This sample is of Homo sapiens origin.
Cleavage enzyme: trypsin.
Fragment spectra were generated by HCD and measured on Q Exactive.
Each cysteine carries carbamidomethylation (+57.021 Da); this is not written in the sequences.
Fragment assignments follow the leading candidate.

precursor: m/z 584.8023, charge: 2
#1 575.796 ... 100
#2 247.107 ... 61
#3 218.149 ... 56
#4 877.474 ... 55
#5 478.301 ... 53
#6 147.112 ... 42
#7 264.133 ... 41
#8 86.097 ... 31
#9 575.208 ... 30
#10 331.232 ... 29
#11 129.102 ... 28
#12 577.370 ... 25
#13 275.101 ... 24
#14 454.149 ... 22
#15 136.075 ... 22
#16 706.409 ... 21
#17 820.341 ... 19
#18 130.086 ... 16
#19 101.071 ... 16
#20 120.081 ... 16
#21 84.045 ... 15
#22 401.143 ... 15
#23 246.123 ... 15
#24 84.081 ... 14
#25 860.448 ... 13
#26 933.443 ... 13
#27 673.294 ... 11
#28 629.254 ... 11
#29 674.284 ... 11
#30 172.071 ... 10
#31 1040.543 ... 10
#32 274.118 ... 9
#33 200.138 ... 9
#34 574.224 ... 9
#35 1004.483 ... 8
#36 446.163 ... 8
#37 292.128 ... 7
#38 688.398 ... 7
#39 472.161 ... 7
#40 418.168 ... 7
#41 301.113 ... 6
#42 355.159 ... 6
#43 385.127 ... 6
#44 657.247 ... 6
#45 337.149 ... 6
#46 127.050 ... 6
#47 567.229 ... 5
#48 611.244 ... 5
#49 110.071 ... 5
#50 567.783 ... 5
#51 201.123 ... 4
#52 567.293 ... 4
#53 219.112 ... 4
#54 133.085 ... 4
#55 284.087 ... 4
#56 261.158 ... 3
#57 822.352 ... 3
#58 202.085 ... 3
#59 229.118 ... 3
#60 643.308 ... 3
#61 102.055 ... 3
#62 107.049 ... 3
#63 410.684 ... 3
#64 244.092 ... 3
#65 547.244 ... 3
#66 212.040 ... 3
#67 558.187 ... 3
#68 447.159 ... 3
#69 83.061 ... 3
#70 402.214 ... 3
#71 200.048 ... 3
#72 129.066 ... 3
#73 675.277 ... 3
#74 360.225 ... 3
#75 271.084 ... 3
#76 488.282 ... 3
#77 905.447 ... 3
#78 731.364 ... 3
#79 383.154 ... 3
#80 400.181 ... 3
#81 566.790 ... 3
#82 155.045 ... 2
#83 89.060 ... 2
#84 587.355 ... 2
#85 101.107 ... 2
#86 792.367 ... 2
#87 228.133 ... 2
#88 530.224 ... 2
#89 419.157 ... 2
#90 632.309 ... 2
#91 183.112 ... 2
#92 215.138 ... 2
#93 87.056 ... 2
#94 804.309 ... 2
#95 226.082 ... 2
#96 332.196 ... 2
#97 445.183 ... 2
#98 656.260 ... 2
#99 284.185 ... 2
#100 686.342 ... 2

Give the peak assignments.
147.112 y1 | 218.149 y2 | 331.232 y3 | 478.301 y4 | 577.370 y5 | 706.409 y6 | 877.474 y8 | 1040.543 y9 | 292.128 b2 | 129.102 y1-H2O | 130.086 y1-NH3 | 200.138 y2-H2O | 201.123 y2-NH3 | 688.398 y6-H2O | 402.214 y7-NH3++ | 860.448 y8-NH3 | 274.118 b2-H2O | 275.101 b2-NH3 | 445.183 b4-H2O | 446.163 b4-NH3 | 574.224 b5-H2O | 575.208 b5-NH3 | 673.294 b6-H2O | 933.443 b8-H2O | 1004.483 b9-H2O | 101.071 a1 | 264.133 a2 | 575.796 precursor-H2O++ | 172.071 GN internal | 226.082 NE-H2O internal | 229.118 EV internal | 244.092 NE internal | 261.158 FL internal | 301.113 GNE internal | 332.196 FLA internal | 360.225 VFL internal | 400.181 GNEV internal | 84.045 E-H2O immonium | 84.081 K-NH3 immonium | 86.097 L/I immonium | 87.056 N immonium | 101.107 K immonium | 102.055 E immonium | 120.081 F immonium | 136.075 Y immonium

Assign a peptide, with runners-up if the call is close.
  QYGNEVFLAK - confident

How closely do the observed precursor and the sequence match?
Theoretical m/z 584.8035; mass error -2.0 ppm.

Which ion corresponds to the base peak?
What appears at m/z 575.796 is precursor-H2O++, namely the whole peptide after loss of water.

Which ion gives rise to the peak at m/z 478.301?
Identity of m/z 478.301: y4 - the last 4 residues (FLAK), charge 1+.